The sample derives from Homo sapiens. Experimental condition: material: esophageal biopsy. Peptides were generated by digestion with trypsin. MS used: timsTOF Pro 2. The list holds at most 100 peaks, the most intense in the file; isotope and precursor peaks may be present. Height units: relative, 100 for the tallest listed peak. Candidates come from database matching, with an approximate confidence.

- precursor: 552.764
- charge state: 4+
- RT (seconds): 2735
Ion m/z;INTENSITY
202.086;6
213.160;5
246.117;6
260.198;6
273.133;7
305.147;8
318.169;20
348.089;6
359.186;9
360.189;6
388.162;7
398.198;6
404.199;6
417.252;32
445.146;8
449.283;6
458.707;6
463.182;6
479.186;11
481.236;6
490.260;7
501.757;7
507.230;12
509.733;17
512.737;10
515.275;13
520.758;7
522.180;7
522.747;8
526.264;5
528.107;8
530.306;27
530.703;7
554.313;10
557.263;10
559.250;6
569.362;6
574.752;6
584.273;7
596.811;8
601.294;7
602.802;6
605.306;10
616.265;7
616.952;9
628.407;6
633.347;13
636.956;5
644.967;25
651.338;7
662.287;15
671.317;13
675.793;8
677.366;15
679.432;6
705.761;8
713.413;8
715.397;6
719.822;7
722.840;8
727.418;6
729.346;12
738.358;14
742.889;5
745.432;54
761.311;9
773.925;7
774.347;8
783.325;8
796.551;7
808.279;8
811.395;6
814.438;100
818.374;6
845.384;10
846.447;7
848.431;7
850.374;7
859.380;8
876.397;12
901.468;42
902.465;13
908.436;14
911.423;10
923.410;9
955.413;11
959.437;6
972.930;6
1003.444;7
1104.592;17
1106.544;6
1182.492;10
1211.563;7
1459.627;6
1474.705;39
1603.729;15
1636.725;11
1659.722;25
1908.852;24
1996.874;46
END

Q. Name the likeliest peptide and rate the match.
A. IVSSAM[+15.9949]EPDREYHFGQAVR
Probability correct: 0.99

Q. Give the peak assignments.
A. 213.16: b2 | 530.31: y5 | 584.27: y14(3+) | 605.31: b6 | 636.96: y16(3+) | 677.37: y6 | 729.35: y12-17(2+) | 814.44: y7 | 859.38: b15-18(2+) | 911.42: y15(2+) | 923.41: b16-18(2+) | 959.44: b17-17(2+) | 1106.54: y9 | 1474.71: y12 | 1908.85: y16

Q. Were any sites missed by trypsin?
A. Count: 1. Location: after R10.

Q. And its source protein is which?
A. Complement factor H (CFH, P08603), residues 157 to 175.